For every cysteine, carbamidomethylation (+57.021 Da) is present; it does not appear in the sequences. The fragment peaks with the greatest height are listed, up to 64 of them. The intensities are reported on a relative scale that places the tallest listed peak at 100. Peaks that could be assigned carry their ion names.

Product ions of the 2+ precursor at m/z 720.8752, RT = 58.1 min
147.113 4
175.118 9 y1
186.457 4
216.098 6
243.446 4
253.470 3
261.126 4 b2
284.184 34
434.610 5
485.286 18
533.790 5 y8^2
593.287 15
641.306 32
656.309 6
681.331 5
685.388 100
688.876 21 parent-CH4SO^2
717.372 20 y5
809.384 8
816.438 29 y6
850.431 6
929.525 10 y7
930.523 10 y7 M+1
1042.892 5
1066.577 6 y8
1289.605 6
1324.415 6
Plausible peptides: {"IM[+15.9949]NHLVYELHR": "99%"}
Mods: oxidation on M2
Elemental formula: C64H101N19O17S
Error: +1.0 ppm
Bonds covered: 6 of 10
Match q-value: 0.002
Observed mass: 1439.736 Da
Order not fixed by the main ion series: I1-M2, Y7-H10

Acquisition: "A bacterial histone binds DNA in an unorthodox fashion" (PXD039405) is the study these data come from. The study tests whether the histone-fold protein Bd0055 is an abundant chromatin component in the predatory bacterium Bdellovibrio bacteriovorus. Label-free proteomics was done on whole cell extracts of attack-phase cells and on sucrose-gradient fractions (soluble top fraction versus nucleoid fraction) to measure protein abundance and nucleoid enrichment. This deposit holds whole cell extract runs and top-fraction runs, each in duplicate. Sample conditions: organism: Bdellovibrio bacteriovorus; material: cells; extract: whole cell extract; method: Q Exactive, HCD, 120 min gradient. Proteins were proteolysed with trypsin. Spectra were acquired by HCD fragmentation.